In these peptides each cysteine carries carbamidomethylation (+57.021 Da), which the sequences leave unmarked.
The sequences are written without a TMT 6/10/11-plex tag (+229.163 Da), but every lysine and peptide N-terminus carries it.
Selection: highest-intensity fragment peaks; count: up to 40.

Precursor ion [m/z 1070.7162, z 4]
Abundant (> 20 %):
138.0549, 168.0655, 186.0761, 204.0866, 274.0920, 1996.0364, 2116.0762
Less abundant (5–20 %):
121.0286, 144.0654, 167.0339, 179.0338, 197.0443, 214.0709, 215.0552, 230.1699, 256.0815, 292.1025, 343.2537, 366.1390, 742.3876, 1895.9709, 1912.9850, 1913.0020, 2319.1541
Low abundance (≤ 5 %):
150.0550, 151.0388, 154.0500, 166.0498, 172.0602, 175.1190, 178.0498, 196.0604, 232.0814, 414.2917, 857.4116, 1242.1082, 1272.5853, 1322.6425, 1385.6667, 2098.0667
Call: LAN(HexNAc4Hex6NeuAc2)LTQGEDQYYLR 90%
Chemical formula: C172[13C]4H280N27[15N]O93 | Explained intensity: 76% | Cleavages seen: 7 of 13 | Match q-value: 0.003 | From protein: Clusterin (CLU, P10909) | Position in protein: 372-385 | Neutral mass: 4278.836 Da
Marked peaks:
HexNAc fragment oxonium 138.0549
HexNAc fragment oxonium 144.0654
HexNAc-2H2O oxonium 168.0655
y1 175.1190
HexNAc-H2O oxonium 186.0761
HexNAc oxonium 204.0866
whole tag 230.1699
NeuAc-H2O oxonium 274.0920
NeuAc oxonium 292.1025
b1 343.2537
HexHexNAc oxonium 366.1390
b2 414.2917
y5 742.3876
y6 857.4116
y10 1272.5853
y11 1385.6667
Y0 1913.0020
Y1 2116.0762
Y2 2319.1541

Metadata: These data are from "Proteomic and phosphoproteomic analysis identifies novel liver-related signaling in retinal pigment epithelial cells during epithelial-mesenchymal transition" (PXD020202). Sample from Homo sapiens. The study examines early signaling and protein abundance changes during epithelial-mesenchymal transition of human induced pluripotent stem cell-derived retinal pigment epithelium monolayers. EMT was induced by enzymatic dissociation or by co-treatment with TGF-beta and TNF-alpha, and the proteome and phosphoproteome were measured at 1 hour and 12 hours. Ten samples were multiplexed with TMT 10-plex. The sample: strain: hiPSC-derived retinal pigment epithelium (from IMR-90 fibroblast iPSCs); material: cells. Digestion was done with trypsin. Instrument = Q Exactive. Multiply charged fragments may be listed at their singly charged m/z, since the data were charge-deconvoluted.